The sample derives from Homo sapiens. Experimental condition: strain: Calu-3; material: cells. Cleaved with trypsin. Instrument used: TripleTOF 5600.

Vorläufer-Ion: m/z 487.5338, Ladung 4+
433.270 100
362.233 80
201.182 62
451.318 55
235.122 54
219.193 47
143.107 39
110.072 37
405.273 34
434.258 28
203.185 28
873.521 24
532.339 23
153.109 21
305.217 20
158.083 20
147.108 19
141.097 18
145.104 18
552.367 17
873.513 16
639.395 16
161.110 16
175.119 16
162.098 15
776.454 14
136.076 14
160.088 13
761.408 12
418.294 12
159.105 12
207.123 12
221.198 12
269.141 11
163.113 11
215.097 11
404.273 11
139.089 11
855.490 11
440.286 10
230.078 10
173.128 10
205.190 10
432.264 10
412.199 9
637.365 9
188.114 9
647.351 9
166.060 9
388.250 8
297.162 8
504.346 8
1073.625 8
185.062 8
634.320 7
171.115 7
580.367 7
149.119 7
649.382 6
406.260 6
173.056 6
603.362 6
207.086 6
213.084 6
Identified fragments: immonium H = 110.072, DGG internal = 230.078, b1 = 362.233, a2 = 405.273, b2 = 433.270, y10^3+ = 434.258, y1 = 451.318, a3 = 504.346, b3 = 532.339, y2 = 552.367, y3 = 639.395, b6 = 761.408, y4 = 776.454, y5-18 = 855.490, y5 = 873.513, y7 = 1073.625
Leading candidate: (+304.21)-GAVDGGLSIPHSTK(+304.21)
Match probability: 99%
Mass error: +0.7 ppm
From protein: Large ribosomal subunit protein uL18 (RPL5, P46777)
Protein positions: 165-178
Neutral mass: 1946.106 Da
Residues whose order the peaks leave open: S8-I9